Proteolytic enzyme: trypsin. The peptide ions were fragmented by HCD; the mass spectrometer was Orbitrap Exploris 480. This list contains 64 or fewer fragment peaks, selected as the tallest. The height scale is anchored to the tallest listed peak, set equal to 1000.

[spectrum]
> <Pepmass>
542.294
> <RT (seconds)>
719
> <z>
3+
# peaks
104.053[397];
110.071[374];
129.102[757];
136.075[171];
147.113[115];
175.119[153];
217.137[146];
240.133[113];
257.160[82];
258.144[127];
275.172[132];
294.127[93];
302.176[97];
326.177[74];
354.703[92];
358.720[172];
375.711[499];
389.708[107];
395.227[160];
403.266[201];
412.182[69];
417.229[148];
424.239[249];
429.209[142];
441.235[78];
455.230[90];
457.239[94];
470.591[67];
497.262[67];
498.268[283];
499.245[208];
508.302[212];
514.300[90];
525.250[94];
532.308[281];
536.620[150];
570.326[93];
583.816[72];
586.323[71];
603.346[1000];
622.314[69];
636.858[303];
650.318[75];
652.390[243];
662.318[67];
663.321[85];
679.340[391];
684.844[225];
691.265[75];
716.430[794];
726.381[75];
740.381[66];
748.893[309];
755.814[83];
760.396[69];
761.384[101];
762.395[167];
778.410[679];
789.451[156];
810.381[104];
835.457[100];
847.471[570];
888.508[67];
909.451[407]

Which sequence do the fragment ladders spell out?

The 3+ precursor ion, m/z 542.294, has neutral mass 1623.860 Da.

We read the y series from the C-terminus, starting from water plus a proton (19.018):
y1 147.113: +128.095 = K
y2 275.172: +128.059 = Q
y3 403.266: +128.094 = K
y4 532.308: +129.042 = E
y5 603.346: +71.038 = A
y6 716.430: +113.084 = L/I
y7 847.471: +131.041 = M
From the last y ion to the intact peptide (MH+): 777.40 = an unassigned stretch

The b series is read from the N-terminus and starts from a proton (1.007):
b? 622.314: +621.307 = an unassigned stretch
b? 679.340: +57.026 = G
b? 778.410: +99.070 = V
b? 909.451: +131.041 = M

Sequence with mass gaps: <gap 621.307>GVMLAEKQK. I and L are not distinguished.

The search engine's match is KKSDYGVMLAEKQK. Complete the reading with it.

KKSDY accounts for the 621.307 gap (calc. 621.312).
The peptide's calculated mass is 1623.865 Da.

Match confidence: 99%
Assignments: 104.053 [imm. M]; 129.102 [b2^2]; 136.075 [imm. Y]; 147.113 [y1]; 257.160 [y2-H2O]; 258.144 [y2-NH3]; 275.172 [y2]; 302.176 [y5^2]; 358.720 [y6^2]; 389.708 [b7^2]; 403.266 [y3]; 424.239 [y7^2]; 455.230 [b8^2]; 457.239 [AEKQ internal]; 514.300 [y4-H2O]; 532.308 [y4]; 536.620 [prec-NH3^3]; 583.816 [y10^2]; 586.323 [y5-NH3]; 603.346 [y5]; 622.314 [b5]; 662.318 [b6-NH3]; 679.340 [b6]; 684.844 [y12^2]; 716.430 [y6]; 740.381 [y13-NH3^2]; 748.893 [y13^2]; 760.396 [b7-H2O]; 761.384 [b7-NH3]; 778.410 [b7]; 847.471 [y7]; 909.451 [b8]